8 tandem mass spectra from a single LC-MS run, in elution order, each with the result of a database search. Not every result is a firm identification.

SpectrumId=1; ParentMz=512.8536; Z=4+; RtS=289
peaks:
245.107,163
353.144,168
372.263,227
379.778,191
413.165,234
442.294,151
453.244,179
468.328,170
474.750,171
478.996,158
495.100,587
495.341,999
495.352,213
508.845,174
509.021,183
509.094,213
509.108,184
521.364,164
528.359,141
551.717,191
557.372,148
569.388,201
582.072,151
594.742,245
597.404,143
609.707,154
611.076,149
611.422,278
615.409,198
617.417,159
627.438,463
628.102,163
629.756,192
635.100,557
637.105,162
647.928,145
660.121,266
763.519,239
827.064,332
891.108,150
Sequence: APVKKLVAKGGKKKKQVLK
Estimated confidence: good
Other possibilities: -
Molecular formula: C95H178N28O21
Error: +6.4 ppm
Explained intensity: 24%
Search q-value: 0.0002
Species: Mus musculus
Neutral mass: 2047.385 Da
Order taken from the database: A1-P2, L6-K9, G10-K13, Q16-K19
Annotation: 372.263: y6++; 468.328: b9++; 509.021: y14+++; 521.364: b15+++; 551.717: y15+++; 557.372: y10++; 615.409: y5; 627.438: y17+++; 827.064: y15++; 891.108: y16++

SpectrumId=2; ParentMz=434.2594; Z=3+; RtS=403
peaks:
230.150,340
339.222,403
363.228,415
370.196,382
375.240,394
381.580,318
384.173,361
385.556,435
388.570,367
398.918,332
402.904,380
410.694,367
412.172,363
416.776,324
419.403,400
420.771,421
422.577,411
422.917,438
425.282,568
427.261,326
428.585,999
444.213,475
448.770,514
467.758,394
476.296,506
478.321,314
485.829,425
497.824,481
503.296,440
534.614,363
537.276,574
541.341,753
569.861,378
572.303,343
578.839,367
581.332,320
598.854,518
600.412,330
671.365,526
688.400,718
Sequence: STKAPKVKLQSN
Estimated confidence: good
Other possibilities: -
Molecular formula: C56H101N17O18
Error: +4.1 ppm
Explained intensity: 30%
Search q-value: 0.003
Species: Mus musculus
Neutral mass: 1299.756 Da
Order taken from the database: S1-K6, V7-K8, L9-Q10, S11-N12
Annotation: 420.771: b8++; 428.585: precursor-NH3+++; 444.213: y4-NH3; 448.770: y8-NH3++; 541.341: b10++; 572.303: y5-NH3; 598.854: y11-NH3++; 671.365: y6-NH3; 688.400: y6

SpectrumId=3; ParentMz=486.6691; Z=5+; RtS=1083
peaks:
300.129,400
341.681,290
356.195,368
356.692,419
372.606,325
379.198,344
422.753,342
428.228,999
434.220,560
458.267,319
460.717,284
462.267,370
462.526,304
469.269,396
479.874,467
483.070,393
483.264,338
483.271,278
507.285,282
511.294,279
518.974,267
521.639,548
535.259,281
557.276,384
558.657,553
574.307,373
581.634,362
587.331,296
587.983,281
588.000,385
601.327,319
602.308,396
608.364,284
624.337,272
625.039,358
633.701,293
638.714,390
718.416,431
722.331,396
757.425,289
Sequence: SIRMNHQALVRKLPDLEKSGH
Estimated confidence: good
Other possibilities: -
Molecular formula: C104H177N35O30S
Error: -1.2 ppm
Explained intensity: 33%
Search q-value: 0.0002
Species: Mus musculus
Neutral mass: 2428.309 Da
Order taken from the database: S1-N5, H6-Q7, A8-D15, S19-H21
Annotation: 300.129: y3; 428.228: y4; 434.220: b7++; 483.070: precursor-H2O^5; 483.264: precursor-NH3^5; 483.271: precursor-H2O^5 iso1; 521.639: y14+++; 557.276: y5; 587.331: b15+++; 602.308: b5; 722.331: b6-NH3

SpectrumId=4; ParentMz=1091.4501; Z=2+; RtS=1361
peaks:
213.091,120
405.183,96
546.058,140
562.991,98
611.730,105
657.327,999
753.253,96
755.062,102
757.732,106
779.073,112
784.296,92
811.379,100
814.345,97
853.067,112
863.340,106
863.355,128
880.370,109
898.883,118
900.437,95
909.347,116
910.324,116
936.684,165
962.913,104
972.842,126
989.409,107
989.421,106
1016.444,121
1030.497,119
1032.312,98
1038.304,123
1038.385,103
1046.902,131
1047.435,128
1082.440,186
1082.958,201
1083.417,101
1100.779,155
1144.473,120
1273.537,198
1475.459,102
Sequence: EEEYDSGVEEDGWPRQADA
Estimated confidence: good
Other possibilities: -
Molecular formula: C91H128N24O39
Error: +3.9 ppm
Explained intensity: 36%
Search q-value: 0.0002
Species: Mus musculus
Neutral mass: 2180.886 Da
Order taken from the database: E1-S6, G7-V8, E10-D11, G12-W13, P14-A17
Annotation: 657.327: y6; 753.253: b6; 900.437: y8; 909.347: b8; 989.409: b17++; 1038.385: b9; 1046.902: b18++; 1082.440: precursor-H2O++; 1273.537: y11

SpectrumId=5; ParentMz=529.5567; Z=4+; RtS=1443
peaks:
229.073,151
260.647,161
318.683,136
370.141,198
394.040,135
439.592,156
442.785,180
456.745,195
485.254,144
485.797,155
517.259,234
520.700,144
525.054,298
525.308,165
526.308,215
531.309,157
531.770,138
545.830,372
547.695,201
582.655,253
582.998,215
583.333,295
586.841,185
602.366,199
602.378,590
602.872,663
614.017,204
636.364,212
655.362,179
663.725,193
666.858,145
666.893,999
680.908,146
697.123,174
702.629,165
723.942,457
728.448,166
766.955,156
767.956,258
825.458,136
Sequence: KKNPDSLELIRSKAGRVFG
Estimated confidence: tentative
Other possibilities: -
Neutral mass: 2114.198 Da
Annotation: 456.745: b8++; 525.054: precursor-H2O++++; 525.308: precursor-H2O++++ iso1; 545.830: y10++; 602.366: y11++; 666.893: y12++; 766.955: y14++

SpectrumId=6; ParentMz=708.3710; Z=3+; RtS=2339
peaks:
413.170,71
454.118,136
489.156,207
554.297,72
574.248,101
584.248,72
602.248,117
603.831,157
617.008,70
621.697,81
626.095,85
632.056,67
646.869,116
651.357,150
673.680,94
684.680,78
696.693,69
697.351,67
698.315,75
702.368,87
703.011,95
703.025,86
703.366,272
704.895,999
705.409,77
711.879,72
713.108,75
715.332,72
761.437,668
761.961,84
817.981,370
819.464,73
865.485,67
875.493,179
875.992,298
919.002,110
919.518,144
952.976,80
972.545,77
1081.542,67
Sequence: GDNSDIIPTDTIKNTVHVLA
Estimated confidence: good
Other possibilities: -
Molecular formula: C91H151N25O33
Error: +0.3 ppm
Explained intensity: 54%
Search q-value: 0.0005
Species: Mus musculus
Neutral mass: 2122.091 Da
Order taken from the database: G1-N3, P8-A20
Annotation: 489.156: b5; 574.248: a6; 602.248: b6; 702.368: precursor-H2O+++; 704.895: y13++; 715.332: b7; 761.437: y14++; 817.981: y15++; 875.493: y16++; 875.992: y16++ iso1; 919.002: y17++

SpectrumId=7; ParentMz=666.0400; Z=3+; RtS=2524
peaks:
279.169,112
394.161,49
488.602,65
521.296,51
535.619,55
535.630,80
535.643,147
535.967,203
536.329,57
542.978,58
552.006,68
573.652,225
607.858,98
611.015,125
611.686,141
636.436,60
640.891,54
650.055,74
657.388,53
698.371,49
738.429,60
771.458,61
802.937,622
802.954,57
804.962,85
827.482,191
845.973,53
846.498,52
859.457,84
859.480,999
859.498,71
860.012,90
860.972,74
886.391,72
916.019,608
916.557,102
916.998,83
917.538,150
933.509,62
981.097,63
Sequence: M[Oxidation]LMPKKNRIAIYELLF
Estimated confidence: tentative
Other possibilities: MLM[Oxidation]PKKNRIAIYELLF, tentative
Too few site-determining ions to place the modification firmly.
Neutral mass: 1995.098 Da
Annotation (best match): 279.169: y2; 521.296: y4; 738.429: b12++; 802.937: b13++; 859.457: b7; 859.480: b14++; 859.498: y14-H2O++; 916.019: b15++

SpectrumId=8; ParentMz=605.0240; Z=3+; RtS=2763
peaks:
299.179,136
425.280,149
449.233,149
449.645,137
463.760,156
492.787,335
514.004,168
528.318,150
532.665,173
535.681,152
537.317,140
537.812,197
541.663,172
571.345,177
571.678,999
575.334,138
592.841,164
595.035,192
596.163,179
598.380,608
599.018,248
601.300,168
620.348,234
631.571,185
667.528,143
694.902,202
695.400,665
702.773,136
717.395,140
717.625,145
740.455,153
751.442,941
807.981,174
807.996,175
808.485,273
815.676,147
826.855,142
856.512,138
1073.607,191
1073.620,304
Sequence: TPLLTTLPEKVRNFLA
Estimated confidence: good
Other possibilities: -
Molecular formula: C84H141N21O23
Error: -0.4 ppm
Explained intensity: 32%
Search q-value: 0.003
Species: Mus musculus
Neutral mass: 1812.050 Da
Order taken from the database: T5-L7, P8-V11, R12-A16
Annotation: 425.280: b4; 537.317: y9++; 571.345: y15+++; 599.018: precursor-H2O+++; 620.348: y5; 694.902: y12++; 740.455: b7; 751.442: y13++; 807.981: y14++; 808.485: y14++ iso1; 856.512: y15++; 1073.607: y9

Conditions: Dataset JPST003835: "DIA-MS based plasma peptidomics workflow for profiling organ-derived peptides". This sample is of Mus musculus origin. Protease: none. Spectra from timsTOF HT.